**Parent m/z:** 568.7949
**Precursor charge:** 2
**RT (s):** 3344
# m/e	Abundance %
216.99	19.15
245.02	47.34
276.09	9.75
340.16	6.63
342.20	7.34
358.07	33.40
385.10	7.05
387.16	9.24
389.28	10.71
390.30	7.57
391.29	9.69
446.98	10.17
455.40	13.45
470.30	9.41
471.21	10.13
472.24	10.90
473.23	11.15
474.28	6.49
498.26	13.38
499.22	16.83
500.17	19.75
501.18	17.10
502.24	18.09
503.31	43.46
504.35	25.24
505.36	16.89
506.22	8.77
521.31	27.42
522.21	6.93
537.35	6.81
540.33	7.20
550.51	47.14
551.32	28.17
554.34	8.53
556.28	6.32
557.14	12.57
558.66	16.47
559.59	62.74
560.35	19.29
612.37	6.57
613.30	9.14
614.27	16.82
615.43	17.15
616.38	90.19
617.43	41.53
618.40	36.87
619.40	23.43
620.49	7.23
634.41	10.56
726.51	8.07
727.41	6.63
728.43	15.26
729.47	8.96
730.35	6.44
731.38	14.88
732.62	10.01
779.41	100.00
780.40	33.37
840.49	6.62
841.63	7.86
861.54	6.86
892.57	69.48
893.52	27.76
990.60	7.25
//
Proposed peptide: DELYLNLEK
How sure: 0.99
Close rivals: none
Share of listed intensity explained: 54%
Bonds covered: 7 of 8
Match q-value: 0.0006
Precursor neutral mass: 1135.575 Da
Residues the ladder does not order: D1-E2
Peak assignments: 276.09: y2, 389.28: y3, 503.31: y4, 616.38: y5, 779.41: y6, 892.57: y7, 446.98: y7++, 245.02: b2, 358.07: b3, 521.31: b4, 634.41: b5, 861.54: b7, 990.60: b8, 340.16: b3-H2O, 731.38: b6-NH3, 216.99: a2, 559.59: precursor-H2O++, 522.21: b4 iso1, 617.43: y5 iso1, 780.40: y6 iso1, 893.52: y7 iso1

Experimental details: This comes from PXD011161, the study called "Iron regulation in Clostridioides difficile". The material is from Clostridioides difficile 050-P50-2011. The study examines how Clostridioides difficile adapts to iron limitation and what role the ferric uptake regulator Fur plays, using transcriptomics, proteomics and metabolomics. Wild type and a fur mutant were grown in minimal medium with low (0.2 µM) or high (15 µM) iron and harvested in exponential phase. Sample conditions: material: cells (cytoplasmic proteome); genotype: wild type; treatment: high iron; dose: 15 µM iron; time: exponential growth phase; medium: Clostridium difficile minimal medium (CDMM). The sample was digested using trypsin. The instrument in this experiment was LTQ Orbitrap Elite; ions were fragmented by CID. Low-resolution MS/MS; allow 0.5 m/z on fragment masses.